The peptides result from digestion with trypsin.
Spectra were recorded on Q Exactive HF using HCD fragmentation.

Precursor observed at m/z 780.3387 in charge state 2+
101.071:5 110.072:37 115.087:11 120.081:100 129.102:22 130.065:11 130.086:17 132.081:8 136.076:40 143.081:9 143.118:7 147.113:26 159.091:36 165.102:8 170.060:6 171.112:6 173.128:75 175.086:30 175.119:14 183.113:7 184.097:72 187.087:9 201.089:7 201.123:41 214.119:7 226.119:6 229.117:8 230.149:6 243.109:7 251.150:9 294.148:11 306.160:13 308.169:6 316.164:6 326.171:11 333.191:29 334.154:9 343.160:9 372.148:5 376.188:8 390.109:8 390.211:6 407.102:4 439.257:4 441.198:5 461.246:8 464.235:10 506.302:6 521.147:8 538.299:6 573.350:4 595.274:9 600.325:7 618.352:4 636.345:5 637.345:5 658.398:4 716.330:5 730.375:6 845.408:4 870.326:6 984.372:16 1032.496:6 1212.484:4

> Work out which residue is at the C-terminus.
The residue is lysine (K).

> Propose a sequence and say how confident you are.
SLFK[Succinyl]NC[Carbamidomethyl]DMMWK 99%

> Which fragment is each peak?
120.081 -> Imm-F; 129.102 -> y1-H2O+; 130.086 -> y1-NH3+; 147.113 -> y1+; 159.091 -> Imm-W; 173.128 -> a2+; 183.113 -> b2-H2O+; 201.123 -> b2+; 316.164 -> y2-NH3+; 333.191 -> y2+; 343.160 -> K[Succinyl]N internal; 376.188 -> FK[Succinyl] internal; 390.109 -> NC[Carbamidomethyl]D internal; 407.102 -> C[Carbamidomethyl]DM internal; 464.235 -> y3+; 521.147 -> NC[Carbamidomethyl]DM internal; 595.274 -> y4+; 870.326 -> y6+; 984.372 -> y7+; 1212.484 -> y8+

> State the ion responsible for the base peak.
That's Imm-F at m/z 120.081, in other words the immonium ion of phenylalanine.

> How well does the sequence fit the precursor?
The m/z should be 780.3382 in theory, so the error is +0.6 ppm.

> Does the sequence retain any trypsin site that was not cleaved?
No, none.